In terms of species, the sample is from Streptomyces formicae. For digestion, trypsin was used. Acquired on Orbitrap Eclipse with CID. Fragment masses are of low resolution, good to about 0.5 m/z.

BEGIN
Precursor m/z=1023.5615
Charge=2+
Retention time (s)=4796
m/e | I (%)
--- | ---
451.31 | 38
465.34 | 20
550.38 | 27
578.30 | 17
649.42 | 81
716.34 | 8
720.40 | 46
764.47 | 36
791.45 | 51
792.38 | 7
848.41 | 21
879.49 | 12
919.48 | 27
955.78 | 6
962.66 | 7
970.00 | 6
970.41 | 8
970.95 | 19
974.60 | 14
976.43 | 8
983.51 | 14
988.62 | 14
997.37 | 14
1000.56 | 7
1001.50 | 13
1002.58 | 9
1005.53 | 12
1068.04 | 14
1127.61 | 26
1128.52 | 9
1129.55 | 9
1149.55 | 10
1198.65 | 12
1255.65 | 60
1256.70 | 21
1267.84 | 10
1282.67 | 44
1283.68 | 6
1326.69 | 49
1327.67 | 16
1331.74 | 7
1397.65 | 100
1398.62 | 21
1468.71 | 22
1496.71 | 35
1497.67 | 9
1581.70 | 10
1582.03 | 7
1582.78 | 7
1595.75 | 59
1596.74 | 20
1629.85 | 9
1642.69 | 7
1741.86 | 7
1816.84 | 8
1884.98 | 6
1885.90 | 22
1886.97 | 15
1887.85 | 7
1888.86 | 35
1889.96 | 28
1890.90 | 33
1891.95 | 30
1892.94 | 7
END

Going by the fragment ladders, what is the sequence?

From precursor m/z 1023.5615 and charge 2+, the neutral mass comes to 2045.108 Da.

We read the y series from the C-terminus, starting from water plus a proton (19.018):
y1 451.31: +432.29 = K(+304.21)
y2 550.38: +99.07 = V
y3 649.42: +99.04 = V
y4 764.47: +115.05 = D
y5 879.49: +115.02 = D
y7 1127.61: +248.12 = a gap that fits F + T, or M(+15.99) + T (order open)
y8 1198.65: +71.04 = A
y9 1255.65: +57.00 = G
y10 1326.69: +71.04 = A
y12 1468.71: +142.02 = tentatively A + A
y13 1582.03: +113.32 = L/I
Gap between the last y ion and the whole peptide (MH+): 464.09 = C(+57.02) with the terminal +304.21

Starting from a proton (1.007), the b series reads from the N-terminus:
b1 465.34: +464.33 = C(+57.02) with the terminal +304.21
b2 578.30: +112.96 = L/I
b4 720.40: +142.10 = tentatively A + A
b5 791.45: +71.05 = A
b6 848.41: +56.96 = G
b7 919.48: +71.07 = A
b 1282.67: +363.19 = a gap, not read here
b 1496.71: +214.04 = a gap that fits D + V, or L/I + T (order open)
b 1595.75: +99.04 = V
Final b -> MH+ less water: 432.36 = K(+304.21)

That gives (tmtpro)-C(cam)L<142.10>AGA<248.12>DDVVK(tmtpro); these steps do not settle the rest. Each L may be isoleucine.

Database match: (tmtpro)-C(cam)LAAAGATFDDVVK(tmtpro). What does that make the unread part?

The gap of 142.10 is AA, calculated 142.074.
The gap of 248.12 is TF, calculated 248.116.
Its calculated mass is 2045.111 Da, and the precursor gives 2045.108.

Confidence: near certain
Peak identities:
m/z 451.31: y1
m/z 465.34: b1
m/z 550.38: y2
m/z 578.30: b2
m/z 649.42: y3
m/z 720.40: b4
m/z 764.47: y4
m/z 791.45: b5
m/z 792.38: b5 iso1
m/z 848.41: b6
m/z 879.49: y5
m/z 919.48: b7
m/z 1127.61: y7
m/z 1128.52: y7 iso1
m/z 1149.55: b9-H2O
m/z 1198.65: y8
m/z 1255.65: y9
m/z 1256.70: y9 iso1
m/z 1282.67: b10
m/z 1283.68: b10 iso1
m/z 1326.69: y10
m/z 1327.67: y10 iso1
m/z 1397.65: y11 or b11
m/z 1468.71: y12
m/z 1496.71: b12
m/z 1497.67: b12 iso1
m/z 1582.03: y13
m/z 1595.75: b13
m/z 1596.74: b13 iso1